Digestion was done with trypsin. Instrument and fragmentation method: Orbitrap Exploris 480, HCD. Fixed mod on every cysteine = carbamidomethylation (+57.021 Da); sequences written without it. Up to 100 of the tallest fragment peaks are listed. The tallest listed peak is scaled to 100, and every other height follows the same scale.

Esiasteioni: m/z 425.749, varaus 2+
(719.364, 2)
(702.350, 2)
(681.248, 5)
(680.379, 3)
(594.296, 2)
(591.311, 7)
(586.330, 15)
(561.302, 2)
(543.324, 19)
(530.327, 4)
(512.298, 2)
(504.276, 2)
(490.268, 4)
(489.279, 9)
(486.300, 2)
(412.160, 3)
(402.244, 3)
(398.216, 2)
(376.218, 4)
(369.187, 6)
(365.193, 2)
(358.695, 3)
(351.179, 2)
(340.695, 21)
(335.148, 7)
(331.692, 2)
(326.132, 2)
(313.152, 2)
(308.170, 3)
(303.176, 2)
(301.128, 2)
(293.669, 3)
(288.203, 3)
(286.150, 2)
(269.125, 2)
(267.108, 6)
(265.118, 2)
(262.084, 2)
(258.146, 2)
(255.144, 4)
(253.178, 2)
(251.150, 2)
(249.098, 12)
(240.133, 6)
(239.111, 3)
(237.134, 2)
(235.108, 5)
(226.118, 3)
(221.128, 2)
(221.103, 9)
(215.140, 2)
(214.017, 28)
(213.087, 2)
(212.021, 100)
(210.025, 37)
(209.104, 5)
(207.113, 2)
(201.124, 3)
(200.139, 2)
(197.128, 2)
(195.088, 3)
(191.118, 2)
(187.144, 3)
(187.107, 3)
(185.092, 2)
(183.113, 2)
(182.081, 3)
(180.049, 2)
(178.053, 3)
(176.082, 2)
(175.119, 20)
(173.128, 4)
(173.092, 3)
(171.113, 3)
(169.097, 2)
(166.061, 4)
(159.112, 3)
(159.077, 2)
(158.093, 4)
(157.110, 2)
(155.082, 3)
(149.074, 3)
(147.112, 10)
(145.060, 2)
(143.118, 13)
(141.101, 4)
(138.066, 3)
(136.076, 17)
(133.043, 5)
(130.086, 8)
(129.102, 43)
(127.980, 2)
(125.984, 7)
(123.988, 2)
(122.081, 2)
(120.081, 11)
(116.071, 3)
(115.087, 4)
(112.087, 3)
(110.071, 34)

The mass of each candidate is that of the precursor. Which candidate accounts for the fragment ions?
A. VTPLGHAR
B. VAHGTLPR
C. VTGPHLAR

Candidate B. Matched ions (b and y): 4 for A, 9 for B and 5 for C.

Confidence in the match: 95%
Peaks accounted for:
ion	m/z
immonium H	110.071
immonium R-17	112.087
a2	143.118
y1-18	157.110
y1-17	158.093
b2	171.113
y1	175.119
y2-17	255.144
b3	308.170
y6-18^2	331.692
y6^2	340.695
b4	365.193
y7^2	376.218
y4	486.300
y5	543.324
y6	680.379